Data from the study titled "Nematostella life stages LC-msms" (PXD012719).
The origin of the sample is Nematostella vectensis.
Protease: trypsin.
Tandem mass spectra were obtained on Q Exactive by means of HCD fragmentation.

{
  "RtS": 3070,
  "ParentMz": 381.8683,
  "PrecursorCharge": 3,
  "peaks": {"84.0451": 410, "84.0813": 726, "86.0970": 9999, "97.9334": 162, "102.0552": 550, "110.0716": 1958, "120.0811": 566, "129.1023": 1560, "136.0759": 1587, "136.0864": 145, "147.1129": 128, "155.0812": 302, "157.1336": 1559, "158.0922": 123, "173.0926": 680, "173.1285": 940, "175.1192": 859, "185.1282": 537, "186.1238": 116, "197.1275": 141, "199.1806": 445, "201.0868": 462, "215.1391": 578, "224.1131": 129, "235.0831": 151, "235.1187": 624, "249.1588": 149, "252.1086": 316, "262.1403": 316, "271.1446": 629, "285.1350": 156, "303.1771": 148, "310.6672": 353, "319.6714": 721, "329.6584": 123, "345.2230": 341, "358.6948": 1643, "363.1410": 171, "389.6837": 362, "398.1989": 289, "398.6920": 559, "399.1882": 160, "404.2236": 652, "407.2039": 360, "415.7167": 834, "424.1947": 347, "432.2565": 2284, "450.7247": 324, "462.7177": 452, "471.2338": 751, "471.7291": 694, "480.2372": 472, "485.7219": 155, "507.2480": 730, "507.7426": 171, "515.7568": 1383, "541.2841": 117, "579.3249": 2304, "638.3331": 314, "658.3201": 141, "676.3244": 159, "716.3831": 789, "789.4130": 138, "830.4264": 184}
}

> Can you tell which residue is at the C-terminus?
R, arginine.

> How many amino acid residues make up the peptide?
Peptide length = 10 residues.

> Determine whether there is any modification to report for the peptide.
No modifications to list.

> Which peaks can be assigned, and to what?
immonium L/I 86.0970 | y5 579.3249 | y4 432.2565 | immonium H 110.0716 | y6 2+ 358.6948 | a2 157.1336 | y9 2+ 515.7568 | y1 175.1192 | y7 2+ 415.7167 | y6 716.3831 | y8-H2O 2+ 471.2338 | y9-NH3 2+ 507.2480 | y8-NH3 2+ 471.7291 | internal AE-CO 173.0926 | immonium F 120.0811 | immonium E 102.0552 | b2 185.1282 | y8 2+ 480.2372 | internal AE 201.0868 | immonium E-H2O 84.0451 | y7-NH3 2+ 407.2039 | y3 345.2230 | internal NH 252.1086 | y7 830.4264 | internal HF 285.1350 | internal NH-CO 224.1131 | y1-NH3 158.0922

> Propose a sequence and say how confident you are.
LAENHFSGLR
How sure: 0.99
Alternatives: none

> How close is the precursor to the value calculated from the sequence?
Error -0.2 ppm vs. calculated m/z 381.8684.

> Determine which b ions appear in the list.
b2.

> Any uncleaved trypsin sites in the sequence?
None were missed.